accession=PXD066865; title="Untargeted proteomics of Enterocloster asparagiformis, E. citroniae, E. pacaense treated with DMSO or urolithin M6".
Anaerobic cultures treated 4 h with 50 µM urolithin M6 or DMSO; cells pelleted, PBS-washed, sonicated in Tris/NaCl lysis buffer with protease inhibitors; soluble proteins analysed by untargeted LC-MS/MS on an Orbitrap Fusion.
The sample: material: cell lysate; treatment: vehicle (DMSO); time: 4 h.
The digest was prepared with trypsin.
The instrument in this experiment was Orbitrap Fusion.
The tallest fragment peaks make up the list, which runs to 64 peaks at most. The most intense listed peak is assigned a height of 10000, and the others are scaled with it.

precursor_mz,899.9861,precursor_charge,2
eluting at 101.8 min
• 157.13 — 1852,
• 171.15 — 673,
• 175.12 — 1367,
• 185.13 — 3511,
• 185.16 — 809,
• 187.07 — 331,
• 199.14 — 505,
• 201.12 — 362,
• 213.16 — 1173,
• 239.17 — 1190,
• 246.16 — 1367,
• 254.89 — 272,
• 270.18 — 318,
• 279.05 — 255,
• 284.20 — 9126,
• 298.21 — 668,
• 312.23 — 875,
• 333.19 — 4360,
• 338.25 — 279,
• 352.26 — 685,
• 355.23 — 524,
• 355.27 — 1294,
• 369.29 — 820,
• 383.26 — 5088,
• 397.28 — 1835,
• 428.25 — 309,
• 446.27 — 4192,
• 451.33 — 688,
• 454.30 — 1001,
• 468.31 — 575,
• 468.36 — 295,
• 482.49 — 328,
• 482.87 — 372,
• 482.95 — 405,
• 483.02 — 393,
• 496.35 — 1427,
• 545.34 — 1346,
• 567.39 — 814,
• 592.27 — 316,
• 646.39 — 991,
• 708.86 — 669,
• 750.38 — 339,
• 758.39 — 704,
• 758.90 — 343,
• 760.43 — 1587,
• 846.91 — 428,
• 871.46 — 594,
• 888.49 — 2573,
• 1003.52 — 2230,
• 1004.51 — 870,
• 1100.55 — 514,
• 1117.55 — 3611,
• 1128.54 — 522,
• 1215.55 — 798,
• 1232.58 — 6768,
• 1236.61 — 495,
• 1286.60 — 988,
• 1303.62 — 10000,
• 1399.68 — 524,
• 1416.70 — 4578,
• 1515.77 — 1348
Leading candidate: ALVVLADNDQNTVLSAR
P(correct): 99%
Modifications: none
Formula: C76H131N23O27
Calculated mass: 1797.9585 Da
Precursor mass error: -0.5 ppm
Share of listed intensity explained: 84%
Protein match: Large ribosomal subunit protein uL4 (rplD, A0ABV1D9H1)
Protein's organism: Enterocloster hominis
Observed mass: 1797.958 Da
What each peak is:
ion	m/z
a2	157.13
VV-CO internal	171.15
y1	175.12
b2	185.13
LV-CO internal	185.16
AD internal	187.07
VV internal	199.14
TV internal	201.12
LV internal	213.16
y2	246.16
b3	284.20
LVV internal	312.23
y3	333.19
a4	355.27
b4	383.26
y4	446.27
b5	496.35
y5	545.34
b6	567.39
y6	646.39
y13++	708.86
y14++	758.39
y7	760.43
y8-NH3	871.46
y8	888.49
y9	1003.52
y10	1117.55
y11-NH3	1215.55
y11	1232.58
b12-H2O	1236.61
y12-NH3	1286.60
y12	1303.62
y13-NH3	1399.68
y13	1416.70
y14	1515.77